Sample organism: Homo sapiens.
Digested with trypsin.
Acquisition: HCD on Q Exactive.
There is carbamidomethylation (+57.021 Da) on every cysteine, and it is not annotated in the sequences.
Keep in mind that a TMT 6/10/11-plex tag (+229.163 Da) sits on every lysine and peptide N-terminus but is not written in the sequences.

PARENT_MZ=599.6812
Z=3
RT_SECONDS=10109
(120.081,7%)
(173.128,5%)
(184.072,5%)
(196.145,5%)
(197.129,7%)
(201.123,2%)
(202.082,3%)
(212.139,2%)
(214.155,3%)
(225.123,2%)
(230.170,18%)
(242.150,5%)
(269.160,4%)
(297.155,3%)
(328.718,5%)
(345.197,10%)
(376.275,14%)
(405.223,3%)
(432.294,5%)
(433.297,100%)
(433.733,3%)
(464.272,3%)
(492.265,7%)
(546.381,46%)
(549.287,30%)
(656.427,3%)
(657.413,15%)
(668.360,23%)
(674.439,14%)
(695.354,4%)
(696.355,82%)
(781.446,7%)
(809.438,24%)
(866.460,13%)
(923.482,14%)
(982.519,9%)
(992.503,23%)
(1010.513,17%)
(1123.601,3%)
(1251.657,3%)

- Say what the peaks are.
  * 376.275 = y1 +K
* 433.297 = y2 +G
* 546.381 = y3 +I
* 674.439 = y4 +Q
* 345.197 = b1 +N[+0.9840]
* 492.265 = b2 +F
* 549.287 = b3 +G
* 696.355 = b4 +F
* 809.438 = b5 +I
* 866.460 = b6 +G
* 923.482 = b7 +G
* 1010.513 = b8 +S
* 1123.601 = b9 +L
* 1251.657 = b10 +Q
* 656.427 = y4-H2O
* 657.413 = y4-NH3
* 992.503 = b8-H2O
* 464.272 = a2
* 668.360 = a4
* 781.446 = a5
* 982.519 = a8
* 173.128 = internal SL-CO
* 184.072 = internal GGS-H2O
* 201.123 = internal SL
* 202.082 = internal GGS
* 214.155 = internal LQ-CO
* 242.150 = internal LQ
* 120.081 = imm(F)
* 230.170 = tag ion

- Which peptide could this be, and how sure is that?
  N[+0.9840]FGFIGGSLQIGK (prob. 0.99)

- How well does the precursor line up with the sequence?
  From the calculated m/z, 599.6819, an error of -1.1 ppm follows.

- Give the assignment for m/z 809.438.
  m/z 809.438 is identified as b5, representing the first 5 residues (NFGFI), charge 1+.

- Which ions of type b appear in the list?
  b1, b2, b3, b4, b5, b6, b7, b8, b9 and b10.